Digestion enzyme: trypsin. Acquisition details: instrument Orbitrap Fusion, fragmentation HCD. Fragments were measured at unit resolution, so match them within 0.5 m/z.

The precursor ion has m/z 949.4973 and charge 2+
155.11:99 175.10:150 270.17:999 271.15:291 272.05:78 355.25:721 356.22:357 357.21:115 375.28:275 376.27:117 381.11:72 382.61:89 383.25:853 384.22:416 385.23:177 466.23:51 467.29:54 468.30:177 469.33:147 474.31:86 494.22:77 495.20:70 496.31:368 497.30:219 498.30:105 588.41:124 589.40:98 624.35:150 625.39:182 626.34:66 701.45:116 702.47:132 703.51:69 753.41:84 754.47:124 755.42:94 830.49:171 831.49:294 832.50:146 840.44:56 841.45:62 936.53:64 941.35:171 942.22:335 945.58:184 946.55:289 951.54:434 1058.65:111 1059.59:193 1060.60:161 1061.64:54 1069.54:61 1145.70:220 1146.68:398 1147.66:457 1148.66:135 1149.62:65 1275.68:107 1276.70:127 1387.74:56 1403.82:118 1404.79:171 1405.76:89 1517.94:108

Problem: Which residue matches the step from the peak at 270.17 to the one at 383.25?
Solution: Between the peaks lies a gap of 113.08, matching leucine or isoleucine (L/I), for which the residue mass is 113.08.

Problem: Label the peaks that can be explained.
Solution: 175.10 (y1 +R) | 375.28 (y3 +SL) | 474.31 (y4 +V) | 588.41 (y5 +N) | 701.45 (y6 +L) | 830.49 (y7 +E) | 945.58 (y8 +D) | 1058.65 (y9 +L) | 1145.70 (y10 +S) | 155.11 (b2 +PG) | 270.17 (b3 +D) | 383.25 (b4 +I) | 496.31 (b5 +I) | 624.35 (b6 +Q) | 753.41 (b7 +E) | 840.44 (b8 +S) | 936.53 (b9-NH3) | 355.25 (a4) | 468.30 (a5)

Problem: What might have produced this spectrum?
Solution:
1. PGDIIQESLDELNVSLR | 99%